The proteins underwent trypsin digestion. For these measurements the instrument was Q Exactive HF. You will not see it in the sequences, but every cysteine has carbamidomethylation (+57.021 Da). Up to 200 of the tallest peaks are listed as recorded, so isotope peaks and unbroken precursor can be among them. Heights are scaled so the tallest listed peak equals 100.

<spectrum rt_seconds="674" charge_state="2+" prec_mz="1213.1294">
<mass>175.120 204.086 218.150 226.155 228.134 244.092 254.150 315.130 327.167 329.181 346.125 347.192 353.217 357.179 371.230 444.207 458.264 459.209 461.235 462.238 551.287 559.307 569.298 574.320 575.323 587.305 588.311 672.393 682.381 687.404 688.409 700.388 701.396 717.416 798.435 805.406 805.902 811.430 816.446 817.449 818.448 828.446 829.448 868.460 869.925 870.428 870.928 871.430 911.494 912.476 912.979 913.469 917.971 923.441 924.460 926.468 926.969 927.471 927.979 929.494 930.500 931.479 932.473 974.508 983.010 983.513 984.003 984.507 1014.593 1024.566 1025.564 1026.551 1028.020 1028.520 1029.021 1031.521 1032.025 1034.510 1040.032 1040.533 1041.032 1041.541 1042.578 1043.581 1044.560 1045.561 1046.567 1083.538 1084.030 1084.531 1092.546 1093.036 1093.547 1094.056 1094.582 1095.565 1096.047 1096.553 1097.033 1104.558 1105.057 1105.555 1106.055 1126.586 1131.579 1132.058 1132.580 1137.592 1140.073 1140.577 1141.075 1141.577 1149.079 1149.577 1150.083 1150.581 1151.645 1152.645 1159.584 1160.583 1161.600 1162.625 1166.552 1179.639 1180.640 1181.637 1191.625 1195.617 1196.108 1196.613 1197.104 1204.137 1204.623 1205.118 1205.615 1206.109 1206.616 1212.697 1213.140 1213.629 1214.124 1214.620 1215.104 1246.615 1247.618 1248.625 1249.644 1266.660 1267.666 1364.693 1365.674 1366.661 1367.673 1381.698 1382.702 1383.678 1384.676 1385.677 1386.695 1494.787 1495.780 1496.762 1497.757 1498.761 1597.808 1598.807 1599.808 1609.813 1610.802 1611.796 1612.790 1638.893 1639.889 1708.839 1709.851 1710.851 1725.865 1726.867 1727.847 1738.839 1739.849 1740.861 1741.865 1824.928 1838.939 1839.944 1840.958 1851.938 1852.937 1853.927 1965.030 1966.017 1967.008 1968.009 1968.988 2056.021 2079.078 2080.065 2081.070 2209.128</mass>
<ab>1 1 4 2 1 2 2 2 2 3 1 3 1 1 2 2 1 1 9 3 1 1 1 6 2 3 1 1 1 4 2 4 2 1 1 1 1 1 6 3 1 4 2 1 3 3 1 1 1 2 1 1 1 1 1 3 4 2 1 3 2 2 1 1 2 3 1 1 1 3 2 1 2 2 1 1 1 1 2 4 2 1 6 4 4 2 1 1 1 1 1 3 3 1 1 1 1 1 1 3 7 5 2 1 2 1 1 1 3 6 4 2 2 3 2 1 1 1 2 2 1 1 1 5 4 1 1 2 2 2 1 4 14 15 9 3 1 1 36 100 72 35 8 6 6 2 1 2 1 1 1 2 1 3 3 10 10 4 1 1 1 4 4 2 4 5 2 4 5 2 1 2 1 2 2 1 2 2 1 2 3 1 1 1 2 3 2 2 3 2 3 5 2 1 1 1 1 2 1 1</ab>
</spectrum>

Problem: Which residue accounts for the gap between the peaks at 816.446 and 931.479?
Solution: Taking the difference yields 115.033, in agreement with aspartate (D), residue mass 115.027.

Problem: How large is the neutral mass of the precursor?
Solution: 2424.244 Da, from (m/z − 1.00728) × 2.

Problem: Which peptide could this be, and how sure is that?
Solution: KLESELQTLHSDLDELLNEAK, 0.99

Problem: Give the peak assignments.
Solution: 1205.118 -> precursor-NH3²⁺ iso1 | 1204.623 -> precursor-NH3²⁺ | 1384.676 -> y12 iso1 | 1383.678 -> y12 | 461.235 -> y4 | 1205.615 -> precursor-NH3²⁺ iso2 | 1105.057 -> b19²⁺ iso1 | 1246.615 -> y11 | 1042.578 -> b9 | 1140.577 -> y20-NH3²⁺ | 1247.618 -> y11 iso1 | 574.320 -> y5 | 816.446 -> y7 | 1179.639 -> b10 | 1598.807 -> y14 iso1 | 1105.555 -> b19²⁺ iso2 | 1966.017 -> b17 iso1 | 1180.640 -> b10 iso1 | 700.388 -> b6 | 828.446 -> b7 | 1043.581 -> b9 iso1 | 1497.757 -> y13 iso1 | 1597.808 -> y14 | 1044.560 -> y9 | 1496.762 -> y13 | 218.150 -> y2 | 1609.813 -> b14 | 1141.075 -> y20-NH3²⁺ iso1 | 687.404 -> y6 | 1385.677 -> y12 iso2 | 926.969 -> b16²⁺ iso1 | 1040.533 -> b18²⁺ iso1 | 1104.558 -> b19²⁺ | 1206.109 -> precursor-NH3²⁺ iso3 | 347.192 -> y3 | 587.305 -> b5 | 1852.937 -> b16 iso1 | 1149.577 -> y20²⁺ iso1 | 870.428 -> b15²⁺ iso1 | 1381.698 -> b12 | 926.468 -> b16²⁺ | 462.238 -> y4 iso1 | 1839.944 -> y16 iso1 | 929.494 -> b8 | 329.181 -> y3-H2O | 817.449 -> y7 iso1 | 1024.566 -> b9-H2O | 1739.849 -> b15 iso1 | 869.925 -> b15²⁺ | 1382.702 -> b12 iso1 | 1140.073 -> b20²⁺ | 983.513 -> b17²⁺ iso1 | 1965.030 -> b17 | 1967.008 -> b17 iso2 | 1599.808 -> y14 iso2 | 1045.561 -> y9 iso1 | 1248.625 -> y11 iso2 | 1106.055 -> b19²⁺ iso3 | 1726.867 -> y15 iso1 | 1738.839 -> b15 | 1851.938 -> b16 | 1709.851 -> y15-NH3 iso1 | 1150.083 -> y20²⁺ iso2 | 931.479 -> y8 | 1266.660 -> b11 | 1725.865 -> y15 | 1141.577 -> y20-NH3²⁺ iso2 | 1028.520 -> y18²⁺ iso1 | 927.471 -> b16²⁺ iso2 | 829.448 -> b7 iso1 | 1159.584 -> y10 | 1838.939 -> y16 | 575.323 -> y5 iso1 | 912.476 -> b8-NH3 | 983.010 -> b17²⁺ | 1708.839 -> y15-NH3 | 1025.564 -> b9-H2O iso1 | 371.230 -> b3 | 688.409 -> y6 iso1 | 1160.583 -> y10 iso1 | 701.396 -> b6 iso1 | 1041.032 -> b18²⁺ iso2 | 1498.761 -> y13 iso2 | 930.500 -> b8 iso1 | 1040.032 -> b18²⁺ | 2080.065 -> b18 iso1 | 1840.958 -> y16 iso2 | 1149.079 -> y20²⁺ | 1028.020 -> y18²⁺ | 1853.927 -> b16 iso2 | 444.207 -> y4-NH3 | 244.092 -> int NE | 1366.661 -> y12-NH3 | 315.130 -> int NEA | 1181.637 -> b10 iso2 | 1096.553 -> b19-NH3²⁺ iso1 | 1092.546 -> y19²⁺ | 1029.021 -> y18²⁺ iso2 | 1096.047 -> b19-NH3²⁺ | 1267.666 -> b11 iso1 | 1151.645 -> a10 | 870.928 -> b15²⁺ iso2 | 1495.780 -> b13 iso1 | 1494.787 -> b13 | 911.494 -> b8-H2O | 1968.009 -> b17 iso3 | 569.298 -> b5-H2O | 1710.851 -> a15 | 672.393 -> a6 | 811.430 -> b7-NH3 | 1740.861 -> b15 iso2 | 459.209 -> int LESE | 588.311 -> b5 iso1 | 1365.674 -> y12-H2O | 2079.078 -> b18 | 805.406 -> b14²⁺ | 1083.538 -> y19-H2O²⁺ | 2081.070 -> b18 iso2 | 1032.025 -> b18-NH3²⁺ iso1 | 818.448 -> y7 iso2 | 353.217 -> b3-H2O | 1152.645 -> a10 iso1 | 346.125 -> int ESE | 798.435 -> y7-H2O | 1026.551 -> y9-H2O | 805.902 -> b14²⁺ iso1 | 228.134 -> int LN | 1031.521 -> b18-NH3²⁺ | 1150.581 -> y20²⁺ iso3 | 1046.567 -> y9 iso2 | 1367.673 -> y12-NH3 iso1 | 974.508 -> b17-NH3²⁺ | 682.381 -> b6-H2O | 1741.865 -> b15 iso3 | 1041.541 -> b18²⁺ iso3 | 927.979 -> b16²⁺ iso3 | 458.264 -> b4 | 559.307 -> a5 | 1249.644 -> b11-NH3 | 357.179 -> int LNE | 871.430 -> b15²⁺ iso3

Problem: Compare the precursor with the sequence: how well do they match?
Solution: m/z calculated: 1213.1265. Resulting error: +2.4 ppm.

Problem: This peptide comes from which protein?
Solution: Myosin heavy chain isoform L (Mhc, A0A1B1NJ80, Locusta migratoria), residues 1736 to 1756; number of other genes with the same peptide: 1.

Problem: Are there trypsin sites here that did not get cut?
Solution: Missed cleavages: 1; C-terminal to K1.

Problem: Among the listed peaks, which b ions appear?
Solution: b3, b4, b5, b6, b7, b8, b9, b10, b11, b12, b13, b14, b15, b16, b17, b18, b19 and b20.